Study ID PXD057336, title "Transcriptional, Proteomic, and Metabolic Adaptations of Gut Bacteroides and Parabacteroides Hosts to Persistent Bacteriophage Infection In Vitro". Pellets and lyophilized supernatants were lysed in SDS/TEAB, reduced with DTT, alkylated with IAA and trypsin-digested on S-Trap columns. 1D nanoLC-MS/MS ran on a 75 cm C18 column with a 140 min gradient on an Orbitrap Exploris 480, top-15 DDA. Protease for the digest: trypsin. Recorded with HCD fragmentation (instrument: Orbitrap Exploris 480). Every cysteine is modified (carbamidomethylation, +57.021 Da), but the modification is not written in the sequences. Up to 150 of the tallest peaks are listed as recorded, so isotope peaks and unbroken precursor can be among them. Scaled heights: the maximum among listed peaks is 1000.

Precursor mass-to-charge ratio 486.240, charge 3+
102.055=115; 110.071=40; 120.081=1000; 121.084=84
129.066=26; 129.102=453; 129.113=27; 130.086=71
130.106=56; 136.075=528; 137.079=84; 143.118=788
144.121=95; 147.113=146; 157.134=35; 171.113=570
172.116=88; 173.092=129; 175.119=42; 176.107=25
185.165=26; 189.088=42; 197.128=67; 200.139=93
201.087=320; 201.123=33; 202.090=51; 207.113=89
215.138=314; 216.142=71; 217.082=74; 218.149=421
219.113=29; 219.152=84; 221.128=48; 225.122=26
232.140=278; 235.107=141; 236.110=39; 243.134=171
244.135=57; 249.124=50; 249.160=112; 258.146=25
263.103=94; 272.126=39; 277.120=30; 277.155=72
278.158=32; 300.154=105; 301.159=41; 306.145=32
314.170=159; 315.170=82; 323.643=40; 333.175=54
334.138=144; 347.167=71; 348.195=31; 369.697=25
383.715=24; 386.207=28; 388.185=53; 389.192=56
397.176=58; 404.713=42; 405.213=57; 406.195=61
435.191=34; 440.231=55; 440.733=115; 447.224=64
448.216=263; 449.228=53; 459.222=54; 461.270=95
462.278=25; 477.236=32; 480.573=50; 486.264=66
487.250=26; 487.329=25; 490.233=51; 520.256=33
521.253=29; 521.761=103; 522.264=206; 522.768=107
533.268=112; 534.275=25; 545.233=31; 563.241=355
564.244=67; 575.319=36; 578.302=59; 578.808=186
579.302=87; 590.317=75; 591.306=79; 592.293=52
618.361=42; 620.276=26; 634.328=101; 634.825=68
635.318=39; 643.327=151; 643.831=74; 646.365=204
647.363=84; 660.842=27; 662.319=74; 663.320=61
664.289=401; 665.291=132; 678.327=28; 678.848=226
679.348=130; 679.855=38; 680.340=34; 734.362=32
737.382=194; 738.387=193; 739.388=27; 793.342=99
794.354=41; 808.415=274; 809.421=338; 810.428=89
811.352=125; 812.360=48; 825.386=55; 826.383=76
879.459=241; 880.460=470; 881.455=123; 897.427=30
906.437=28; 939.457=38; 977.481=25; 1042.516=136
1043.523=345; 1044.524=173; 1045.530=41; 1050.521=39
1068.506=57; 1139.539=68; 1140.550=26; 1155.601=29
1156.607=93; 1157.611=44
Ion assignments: 175.119 = y1 +R | 232.140 = y2 +G | 347.167 = y3 +D | 448.216 = y4 +T | 563.241 = y5 +D | 664.289 = y6 +T | 811.352 = y7 +F | 200.139 = b2 +AK | 315.170 = b3 +D | 533.268 = b5 +FA | 545.233 = y5-H2O | 323.643 = y6-H2O^2 | 793.342 = y7-H2O | 397.176 = y7-H2O^2 | 906.437 = y8-H2O | 334.138 = int(DFA) | 447.224 = int(DFAL) | 477.236 = int(LFTD) | 120.081 = F immonium | 129.113 = R immonium | 121.084 = F immonium iso1 | 534.275 = b5 iso1 | 564.244 = y5 iso1 | 665.291 = y6 iso1 | 812.360 = y7 iso1
Potential peptides:
- AKDFALFTDTDGR | very strong, 99%
Cleavages seen: 10 of 12
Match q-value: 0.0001
Probable second peptide in the scan: VAELYAAFEKDAK, 3+, precursor 485.59. Ions: 147.113 = y1 | 171.113 = b2 | 218.149 = y2 | 300.154 = b3 | 333.175 = y3 | 461.270 = y4 | 590.317 = y5 | 737.382 = y6 | 808.415 = y7 | 879.459 = y8 | 1042.516 = y9 | 1155.601 = y10